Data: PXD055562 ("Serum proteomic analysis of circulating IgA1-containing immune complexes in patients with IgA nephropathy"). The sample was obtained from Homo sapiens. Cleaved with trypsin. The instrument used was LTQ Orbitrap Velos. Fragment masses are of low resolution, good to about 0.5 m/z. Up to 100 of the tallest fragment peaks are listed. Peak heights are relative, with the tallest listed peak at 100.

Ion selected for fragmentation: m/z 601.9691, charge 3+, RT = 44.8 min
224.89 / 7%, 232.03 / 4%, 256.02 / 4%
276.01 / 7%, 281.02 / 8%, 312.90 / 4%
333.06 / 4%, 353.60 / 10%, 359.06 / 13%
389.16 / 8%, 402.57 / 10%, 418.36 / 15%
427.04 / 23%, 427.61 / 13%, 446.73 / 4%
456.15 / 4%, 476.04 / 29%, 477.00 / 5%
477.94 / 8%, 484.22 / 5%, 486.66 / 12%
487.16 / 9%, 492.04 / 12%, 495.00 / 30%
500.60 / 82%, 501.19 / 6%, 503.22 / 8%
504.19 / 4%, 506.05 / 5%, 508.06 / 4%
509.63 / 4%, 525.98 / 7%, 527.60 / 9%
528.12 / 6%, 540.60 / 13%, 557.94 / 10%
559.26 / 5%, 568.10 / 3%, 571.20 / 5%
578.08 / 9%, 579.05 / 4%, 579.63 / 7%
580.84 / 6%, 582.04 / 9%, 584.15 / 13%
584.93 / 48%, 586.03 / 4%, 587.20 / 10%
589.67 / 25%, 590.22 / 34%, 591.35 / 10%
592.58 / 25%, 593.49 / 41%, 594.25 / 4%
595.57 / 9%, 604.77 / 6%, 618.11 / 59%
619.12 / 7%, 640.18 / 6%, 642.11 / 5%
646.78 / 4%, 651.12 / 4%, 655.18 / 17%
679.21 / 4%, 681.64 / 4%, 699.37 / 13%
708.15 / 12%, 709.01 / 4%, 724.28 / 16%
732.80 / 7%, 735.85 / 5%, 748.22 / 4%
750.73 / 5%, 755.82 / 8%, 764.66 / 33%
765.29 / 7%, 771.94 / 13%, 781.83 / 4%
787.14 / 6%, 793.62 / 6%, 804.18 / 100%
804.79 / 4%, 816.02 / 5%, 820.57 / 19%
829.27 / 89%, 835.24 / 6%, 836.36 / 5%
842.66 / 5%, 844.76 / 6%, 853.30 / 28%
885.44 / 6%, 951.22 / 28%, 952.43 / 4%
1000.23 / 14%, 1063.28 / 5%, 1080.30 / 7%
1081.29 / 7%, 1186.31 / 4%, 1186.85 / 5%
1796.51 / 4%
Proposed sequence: QLGPVTQEFWDNLEK - 99%
Modified residues: none
Calculated mass: 1802.8839 Da
Error: +0.9 ppm
Backbone bonds with an ion: 11 of 14
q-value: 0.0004
Observed mass: 1802.885 Da
Peptide ends: one end was not made by the enzyme
Residues whose order the peaks leave open: Q1-L2, G3-V5
Peak labels: y(2) +EK at 276.01, y(3) +L at 389.16, y(4) +N at 503.22, y(5) +D at 618.11, y(6) +W at 804.18, y(6)²⁺ at 402.57, y(7) +F at 951.22, y(7)²⁺ at 476.04, y(8) +E at 1080.30, y(8)²⁺ at 540.60, y(9)²⁺ +Q at 604.77, y(10)²⁺ +T at 655.18, y(13)²⁺ +GPV at 781.83, b(5) at 495.00, b(7) +TQ at 724.28, b(8) +E at 853.30, b(8)²⁺ at 427.04, b(9) +F at 1000.23, b(9)²⁺ at 500.60, b(10) +W at 1186.31, b(10)²⁺ at 593.49, b(11)²⁺ +D at 651.12, b(12)²⁺ +N at 708.15, b(13)²⁺ +L at 764.66, b(14)²⁺ +E at 829.27, y(6)-NH3 at 787.14, y(9)-H2O²⁺ at 595.57, b(2)-NH3 at 224.89, b(3)-H2O at 281.02, b(6)-H2O at 578.08, b(7)-H2O²⁺ at 353.60, b(8)-H2O at 835.24, b(8)-H2O²⁺ at 418.36, b(10)-H2O²⁺ at 584.93, b(12)-H2O²⁺ at 699.37, b(13)-H2O²⁺ at 755.82, b(9)-H2O²⁺ or b(9)-NH3²⁺ at 492.04, y(5)+i at 619.12